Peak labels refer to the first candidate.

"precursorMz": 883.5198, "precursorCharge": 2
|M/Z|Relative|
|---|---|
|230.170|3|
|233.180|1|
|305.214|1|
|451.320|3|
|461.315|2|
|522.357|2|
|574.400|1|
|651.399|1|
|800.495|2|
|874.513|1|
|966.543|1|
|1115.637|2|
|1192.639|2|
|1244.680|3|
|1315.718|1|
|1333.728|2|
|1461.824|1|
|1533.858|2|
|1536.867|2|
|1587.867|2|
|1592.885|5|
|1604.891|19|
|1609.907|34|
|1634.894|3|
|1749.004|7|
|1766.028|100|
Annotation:
451.32,y1
522.36,y2
651.40,y3
966.54,y6
1192.64,y8
461.32,b1
574.40,b2
800.50,b4
1115.64,b7
1244.68,b8
1315.72,b9
874.51,precursor-H2O++
1766.03,precursor
305.21,intact tag
Peptide: [TMTpro]-RLPESVEEAK[TMTpro] - 0.90
PTMs: a TMTpro tag on the N-terminus and a TMTpro tag on K10 | Calculated monoisotopic mass: 1765.0231 Da | Mass error: +1.1 ppm | Protein's organism: Python bivittatus | Neutral mass: 1765.025 Da | Order taken from the database: P3-E4, S5-E7

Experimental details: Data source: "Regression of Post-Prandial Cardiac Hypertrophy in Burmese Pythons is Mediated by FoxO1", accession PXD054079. Organism: Python bivittatus. Sample conditions: material: heart ventricle tissue; mixed: pooled feeding timepoints (TMT multiplex). Proteins were proteolysed with trypsin. Instrument: Q Exactive HF-X. Fragments with a clear isotope pattern were recalculated as singly charged ions.